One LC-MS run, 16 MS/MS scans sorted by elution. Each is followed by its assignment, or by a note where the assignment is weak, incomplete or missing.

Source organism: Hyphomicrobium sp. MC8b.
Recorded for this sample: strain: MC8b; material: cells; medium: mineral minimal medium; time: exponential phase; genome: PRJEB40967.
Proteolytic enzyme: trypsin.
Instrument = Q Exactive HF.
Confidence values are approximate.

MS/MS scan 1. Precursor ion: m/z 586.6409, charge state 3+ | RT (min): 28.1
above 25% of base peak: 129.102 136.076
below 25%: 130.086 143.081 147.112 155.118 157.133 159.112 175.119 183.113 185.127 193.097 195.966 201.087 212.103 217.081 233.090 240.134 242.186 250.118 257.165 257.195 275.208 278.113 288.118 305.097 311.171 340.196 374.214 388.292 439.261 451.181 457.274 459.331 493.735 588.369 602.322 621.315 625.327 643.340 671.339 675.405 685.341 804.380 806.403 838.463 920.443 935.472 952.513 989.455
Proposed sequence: unknown
Precursor neutral mass: 1756.901 Da

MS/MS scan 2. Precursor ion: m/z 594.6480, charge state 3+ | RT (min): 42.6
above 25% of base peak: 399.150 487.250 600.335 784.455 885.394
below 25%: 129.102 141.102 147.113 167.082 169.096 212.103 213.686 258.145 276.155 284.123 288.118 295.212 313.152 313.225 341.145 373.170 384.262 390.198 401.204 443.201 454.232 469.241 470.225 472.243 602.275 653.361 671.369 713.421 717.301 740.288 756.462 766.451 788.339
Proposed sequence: K(me)AVSE(me)GIAIPADDPNEK (favoured, 80%)
Precursor neutral mass: 1780.922 Da
Fragment assignments: 487.250 y4 | 885.394 y8 | 784.455 b8 | 399.150 internal PADD | 600.335 b6 | 788.339 y7 | 713.421 b7 | 212.103 internal PN | 141.102 internal PA-CO | 341.145 internal PNE | 443.201 y8(2+) | 470.225 y4-NH3 | 284.123 internal PAD | 717.301 y6 | 169.096 internal PA | 129.102 y1-H2O | 313.225 b3 | 602.275 y5 | 276.155 y2 | 390.198 y3 | 469.241 y4-H2O | 756.462 a8 | 258.145 y2-H2O | 766.451 b8-H2O | 288.118 internal SE(me)G | 373.170 y3-NH3 | 295.212 b3-H2O | 147.113 y1 | 401.204 internal AVSE(me)

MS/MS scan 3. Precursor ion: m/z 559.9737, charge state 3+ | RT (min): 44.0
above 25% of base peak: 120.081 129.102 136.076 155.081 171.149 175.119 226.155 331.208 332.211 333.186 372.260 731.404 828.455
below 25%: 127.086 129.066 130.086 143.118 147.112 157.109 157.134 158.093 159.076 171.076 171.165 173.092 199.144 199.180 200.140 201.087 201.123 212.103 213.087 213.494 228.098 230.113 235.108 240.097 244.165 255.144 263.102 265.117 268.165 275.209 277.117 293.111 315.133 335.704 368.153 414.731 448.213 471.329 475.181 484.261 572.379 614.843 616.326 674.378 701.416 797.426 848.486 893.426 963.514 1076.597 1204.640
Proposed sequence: VVSSTGALDFT(fo)TVPKK (probable, 85%) / VVSSTGALDFTT(fo)VPKK (outside chance, 5%)
Mass error: +0.5 ppm; Backbone bonds with an ion: 11 of 15; Precursor neutral mass: 1676.899 Da
Fragment assignments, taking the likeliest candidate: 171.149 a2 | 372.260 y3 | 129.102 y1-H2O | 120.081 imm F | 199.144 b2 | 963.514 y8 | 230.113 internal TGA | 147.112 y1 | 275.209 y2 | 212.103 internal TGA-H2O | 848.486 y7 | 130.086 y1-NH3 | 268.165 b3-H2O | 1076.597 y9 | 572.379 y5 | 471.329 y4 | 701.416 y6 | 1204.640 y11

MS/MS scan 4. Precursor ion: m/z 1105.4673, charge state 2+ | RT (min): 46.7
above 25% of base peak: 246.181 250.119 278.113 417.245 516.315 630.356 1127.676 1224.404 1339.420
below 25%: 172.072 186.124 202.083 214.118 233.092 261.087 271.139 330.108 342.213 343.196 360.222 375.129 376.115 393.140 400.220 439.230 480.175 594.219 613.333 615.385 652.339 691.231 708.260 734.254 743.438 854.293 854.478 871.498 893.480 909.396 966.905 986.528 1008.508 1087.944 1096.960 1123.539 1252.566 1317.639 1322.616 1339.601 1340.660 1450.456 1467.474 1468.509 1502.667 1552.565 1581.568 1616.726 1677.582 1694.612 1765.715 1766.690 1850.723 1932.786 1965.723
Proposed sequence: NYDSNNYSEDDQINVGNVK and a sodium ion in place of a proton (+21.982 Da), position not fixed by the fragments (probable, 90%)
Precursor neutral mass: 2208.920 Da
Fragment assignments: 417.245 y4 | 250.119 a2 | 278.113 b2 | 630.356 y6 | 516.315 y5 | 246.181 y2 | 1339.420 b11 | 1224.404 b10 | 1339.601 y12 | 1694.612 b14 | 1096.960 p-NH3(2+) | 360.222 y3 | 186.124 internal NV-CO | 271.139 internal NVG | 393.140 b3 | 1467.474 b12 | 261.087 b2-NH3 | 343.196 y3-NH3 | 986.528 y9 | 214.118 internal NV | 1502.667 y13 | 400.220 y4-NH3 | 871.498 y8 | 172.072 internal GN | 1252.566 y11 | 854.478 y8-NH3 | 1677.582 b14-NH3 | 480.175 b4 | 743.438 y7 | 376.115 b3-NH3 | 966.905 y17(2+) | 909.396 y16(2+) | 1932.786 y17 | 613.333 y6-NH3 | 342.213 y3-H2O | 691.231 b6-NH3 | 1450.456 b12-NH3 | 594.219 b5 | 1616.726 y14 | 854.293 b7-NH3 | 375.129 b3-H2O | 1850.723 b16 | 708.260 b6 | 202.083 internal SN

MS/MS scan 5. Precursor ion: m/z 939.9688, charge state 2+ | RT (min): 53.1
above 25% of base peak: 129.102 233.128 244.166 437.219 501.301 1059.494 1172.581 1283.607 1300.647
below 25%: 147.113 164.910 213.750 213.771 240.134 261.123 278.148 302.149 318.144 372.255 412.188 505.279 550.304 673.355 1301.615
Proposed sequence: FGPYLQLGEAEGDEKPK isolated at M+1 (secure, 99%)
Backbone bonds with an ion: 10 of 16; Precursor neutral mass: 1877.923 Da (M+1 peak)
Fragment assignments: 1059.494 y10 | 233.128 internal PY-CO | 1283.607 y12-NH3 | 1172.581 y11 | 244.166 y2 | 129.102 y1-H2O | 501.301 y4 | 437.219 y8(2+) | 1300.647 y12 | 261.123 internal PY | 318.144 internal GPY | 372.255 y3 | 302.149 b3 | 673.355 y6 | 147.113 y1

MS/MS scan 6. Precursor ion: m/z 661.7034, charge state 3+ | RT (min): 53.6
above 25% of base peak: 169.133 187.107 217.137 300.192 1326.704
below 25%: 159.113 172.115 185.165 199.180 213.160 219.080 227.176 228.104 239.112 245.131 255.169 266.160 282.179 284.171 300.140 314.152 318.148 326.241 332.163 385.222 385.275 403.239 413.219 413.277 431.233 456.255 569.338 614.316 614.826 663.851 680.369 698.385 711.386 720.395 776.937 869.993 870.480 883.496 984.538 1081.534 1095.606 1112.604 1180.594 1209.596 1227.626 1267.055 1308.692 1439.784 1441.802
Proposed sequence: IMSVIIVDQSGK(me)ELATHK (uncertain, 55%) / IMSVIIVD(me)QSGKELATHK (outside chance, 10%)
Precursor neutral mass: 1982.088 Da
Fragment assignments, taking the likeliest candidate: 217.137 a2 | 300.192 internal SVI | 187.107 internal SV | 1326.704 y12 | 1227.626 y11 | 245.131 b2 | 314.152 b3-H2O | 284.171 y2 | 199.180 internal II-CO | 227.176 internal II | 300.140 internal MSV-H2O | 159.113 internal SV-CO | 984.538 y9 | 385.222 y3 | 213.160 internal VI | 1439.784 y13 | 663.851 y12(2+) | 185.165 internal VI-CO | 219.080 internal MS | 720.395 y13(2+) | 266.160 y2-H2O | 413.277 internal SVII | 332.163 b3 | 413.219 b4-H2O | 1112.604 y10 | 569.338 y5 | 698.385 y6 | 776.937 y14(2+) | 431.233 b4 | 614.316 y11(2+) | 456.255 y4 | 403.239 a4 | 869.993 y16(2+) | 239.112 internal TH | 282.179 internal SVI-H2O | 318.148 internal MSV | 326.241 internal VII | 711.386 y13-H2O(2+) | 680.369 y6-H2O | 1308.692 y12-H2O

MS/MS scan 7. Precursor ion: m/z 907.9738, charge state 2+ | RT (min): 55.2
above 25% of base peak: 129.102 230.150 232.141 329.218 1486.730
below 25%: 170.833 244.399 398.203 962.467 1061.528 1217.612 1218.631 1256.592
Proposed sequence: TKVPGDGVVTGWGTIN(deam)GR (probable, 90%)
Mass error: +0.4 ppm; Backbone bonds with an ion: 6 of 17; Precursor neutral mass: 1813.933 Da
Fragment assignments: 1486.730 y15 | 232.141 y2 | 230.150 b2 | 329.218 b3 | 1217.612 y12 | 962.467 y9 | 1061.528 y10

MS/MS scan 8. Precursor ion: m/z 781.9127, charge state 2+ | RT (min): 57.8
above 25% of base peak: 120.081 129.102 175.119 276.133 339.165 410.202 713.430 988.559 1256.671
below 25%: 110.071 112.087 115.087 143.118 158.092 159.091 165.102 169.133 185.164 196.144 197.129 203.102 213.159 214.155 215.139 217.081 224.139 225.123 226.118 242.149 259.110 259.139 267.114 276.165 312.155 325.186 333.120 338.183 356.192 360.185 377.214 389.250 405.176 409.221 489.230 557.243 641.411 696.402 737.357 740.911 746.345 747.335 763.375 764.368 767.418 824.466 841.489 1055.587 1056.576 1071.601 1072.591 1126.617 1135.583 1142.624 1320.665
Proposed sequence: QLNAM(ox)FQPQVTLR isolated at M+1 (secure, 98%)
Backbone bonds with an ion: 8 of 12; Precursor neutral mass: 1561.811 Da (M+1 peak)
Fragment assignments: 713.430 y6 | 175.119 y1 | 988.559 y8 | 410.202 b4-NH3 | 339.165 b3-NH3 | 276.133 internal FQ | 120.081 imm F | 1256.671 y11-CH4SO | 197.129 internal TL-H2O | 841.489 y7 | 214.155 a2 | 1142.624 y10-CH4SO | 225.123 b2-NH3 | 158.092 y1-NH3 | 389.250 y3 | 224.139 b2-H2O | 325.186 internal PQV | 215.139 internal TL | 557.243 b5-NH3 | 338.183 b3-H2O | 226.118 internal QP | 824.466 y7-NH3 | 242.149 b2 | 696.402 y6-NH3 | 1320.665 y11 | 1135.583 y9 | 333.120 internal NAM(ox) | 112.087 imm R-NH3 | 356.192 b3 | 409.221 b4-H2O

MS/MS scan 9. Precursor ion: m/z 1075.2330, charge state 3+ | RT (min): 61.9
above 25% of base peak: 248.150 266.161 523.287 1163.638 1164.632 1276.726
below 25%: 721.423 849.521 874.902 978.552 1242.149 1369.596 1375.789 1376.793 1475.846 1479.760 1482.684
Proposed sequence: HKPIYTPHVDC(cam)GDNIVVINAEKVVFTGAK isolated at M+2 (uncertain, 60%) / HKPIYTPHVDC(cam)GDN(deam)IVVINAEKVVFTGAK isolated at M+1 (outside chance, 30%)
Precursor neutral mass: 3222.677 Da (M+2 peak)
Fragment assignments, taking the likeliest candidate: 266.161 b2 | 523.287 y5 | 1164.632 y11+i | 1163.638 y11 | 1276.726 y12 | 248.150 b2-H2O | 1376.793 y13+i | 1375.789 y13 | 978.552 y9 | 849.521 y8 | 721.423 y7

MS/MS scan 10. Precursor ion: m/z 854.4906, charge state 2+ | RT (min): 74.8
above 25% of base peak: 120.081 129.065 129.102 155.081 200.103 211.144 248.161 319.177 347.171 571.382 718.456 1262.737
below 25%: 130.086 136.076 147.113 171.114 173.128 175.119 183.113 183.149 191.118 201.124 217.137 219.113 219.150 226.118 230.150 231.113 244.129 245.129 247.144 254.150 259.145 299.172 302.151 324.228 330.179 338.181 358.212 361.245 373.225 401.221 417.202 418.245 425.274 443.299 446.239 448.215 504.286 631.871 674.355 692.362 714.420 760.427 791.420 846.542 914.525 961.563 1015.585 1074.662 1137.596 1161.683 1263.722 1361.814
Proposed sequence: no confident match
Precursor neutral mass: 1706.967 Da

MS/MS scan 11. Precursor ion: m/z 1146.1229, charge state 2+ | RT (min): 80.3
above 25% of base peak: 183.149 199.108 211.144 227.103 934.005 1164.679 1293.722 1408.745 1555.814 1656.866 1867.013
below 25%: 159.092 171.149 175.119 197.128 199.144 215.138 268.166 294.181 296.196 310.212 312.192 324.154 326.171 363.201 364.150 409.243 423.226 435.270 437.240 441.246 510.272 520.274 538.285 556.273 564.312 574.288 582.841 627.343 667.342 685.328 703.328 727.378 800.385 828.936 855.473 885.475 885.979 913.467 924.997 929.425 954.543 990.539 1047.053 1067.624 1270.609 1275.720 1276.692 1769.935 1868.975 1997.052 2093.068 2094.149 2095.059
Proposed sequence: not identified
Precursor neutral mass: 2290.231 Da

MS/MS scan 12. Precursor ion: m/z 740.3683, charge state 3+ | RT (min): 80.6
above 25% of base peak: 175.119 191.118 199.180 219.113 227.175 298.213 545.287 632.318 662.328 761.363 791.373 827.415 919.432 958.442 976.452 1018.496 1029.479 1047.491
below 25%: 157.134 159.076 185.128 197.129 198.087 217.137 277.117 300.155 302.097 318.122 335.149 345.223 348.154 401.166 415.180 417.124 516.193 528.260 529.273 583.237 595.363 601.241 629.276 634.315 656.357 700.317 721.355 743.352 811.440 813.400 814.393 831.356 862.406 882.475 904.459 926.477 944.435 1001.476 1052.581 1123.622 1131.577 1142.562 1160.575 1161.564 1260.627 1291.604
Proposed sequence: IIALDDADVM(ox)VAGGTESPIC(cam)R (probable, 90%)
Mass error: +10.0 ppm; Backbone bonds with an ion: 13 of 20; Precursor neutral mass: 2218.083 Da
Fragment assignments: 976.452 y9 | 632.318 y5 | 199.180 a2 | 1047.491 y10 | 545.287 y4 | 227.175 b2 | 175.119 y1 | 919.432 y8 | 761.363 y6 | 958.442 y9-H2O | 298.213 b3 | 827.415 b8 | 1029.479 y10-H2O | 528.260 y4-NH3 | 926.477 b9 | 318.122 y2-NH3 | 417.124 internal DDAD | 185.128 internal IA | 862.406 y7 | 302.097 internal DDA | 157.134 internal IA-CO | 415.180 internal ALDD | 401.166 internal DADV | 300.155 internal ALD | 159.076 internal GT | 335.149 y2 | 743.352 y6-H2O

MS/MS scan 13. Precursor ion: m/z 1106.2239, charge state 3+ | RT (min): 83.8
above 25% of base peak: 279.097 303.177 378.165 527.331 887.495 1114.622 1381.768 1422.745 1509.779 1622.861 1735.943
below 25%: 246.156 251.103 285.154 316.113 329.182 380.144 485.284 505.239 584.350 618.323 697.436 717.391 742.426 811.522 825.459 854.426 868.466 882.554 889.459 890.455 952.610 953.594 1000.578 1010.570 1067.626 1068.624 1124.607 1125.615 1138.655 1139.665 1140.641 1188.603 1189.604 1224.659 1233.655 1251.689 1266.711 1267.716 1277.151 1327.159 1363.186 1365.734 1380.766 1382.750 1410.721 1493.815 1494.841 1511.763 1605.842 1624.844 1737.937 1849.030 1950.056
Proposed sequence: YDVLTATSADEAESLILSGN(deam)HNIALVISDQR (uncertain, 50%) / YDVLTATSADEAESLILSGNHN(deam)IALVISDQR (outside chance, 35%)
Precursor neutral mass: 3315.650 Da
Fragment assignments, taking the likeliest candidate: 303.177 y2 | 279.097 b2 | 378.165 b3 | 618.323 y5 | 505.239 y4 | 717.391 y6 | 1189.604 y22-NH3(2+) | 1277.151 y24(2+) | 316.113 internal ADE | 251.103 a2 | 1363.186 y26(2+)

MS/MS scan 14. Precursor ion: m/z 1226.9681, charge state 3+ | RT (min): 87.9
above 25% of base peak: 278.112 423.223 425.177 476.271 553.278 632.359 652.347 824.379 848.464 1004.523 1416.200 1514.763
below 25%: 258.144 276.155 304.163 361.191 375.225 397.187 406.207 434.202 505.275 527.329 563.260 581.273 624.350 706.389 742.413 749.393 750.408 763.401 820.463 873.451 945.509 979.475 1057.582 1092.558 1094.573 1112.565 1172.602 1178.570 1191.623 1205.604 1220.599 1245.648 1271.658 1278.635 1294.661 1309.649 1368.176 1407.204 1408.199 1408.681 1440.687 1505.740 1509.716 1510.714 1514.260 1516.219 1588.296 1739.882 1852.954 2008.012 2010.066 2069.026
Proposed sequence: no reliable match
Precursor neutral mass: 3677.882 Da

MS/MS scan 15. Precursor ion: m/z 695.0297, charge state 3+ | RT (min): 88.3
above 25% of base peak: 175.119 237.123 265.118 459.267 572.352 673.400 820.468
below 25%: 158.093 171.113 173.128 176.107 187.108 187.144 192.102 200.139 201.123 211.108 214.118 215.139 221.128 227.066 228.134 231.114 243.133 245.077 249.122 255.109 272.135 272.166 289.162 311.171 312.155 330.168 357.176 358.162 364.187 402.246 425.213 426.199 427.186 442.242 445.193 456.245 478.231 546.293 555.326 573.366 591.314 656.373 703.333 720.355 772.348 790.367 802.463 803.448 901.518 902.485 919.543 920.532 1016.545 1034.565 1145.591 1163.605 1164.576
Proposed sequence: not identified
Precursor neutral mass: 2082.067 Da

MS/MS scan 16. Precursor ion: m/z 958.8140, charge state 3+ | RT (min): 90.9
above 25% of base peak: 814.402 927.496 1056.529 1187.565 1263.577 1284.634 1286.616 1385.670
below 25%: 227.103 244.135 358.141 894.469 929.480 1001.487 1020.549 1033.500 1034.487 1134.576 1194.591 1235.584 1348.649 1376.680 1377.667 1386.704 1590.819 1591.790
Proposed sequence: GIDDYARLETEILTPMEISYE(me)FVR (outside chance, 35%)
Precursor neutral mass: 2873.420 Da
Fragment assignments: 1284.634 y10 | 1263.577 b11 | 1286.616 y21-NH3(2+) | 1385.670 y11 | 1187.565 y9 | 1056.529 y8 | 927.496 y7 | 814.402 y6 | 358.141 internal PME | 1376.680 b12 | 1033.500 b9 | 1590.819 b14 | 1235.584 a11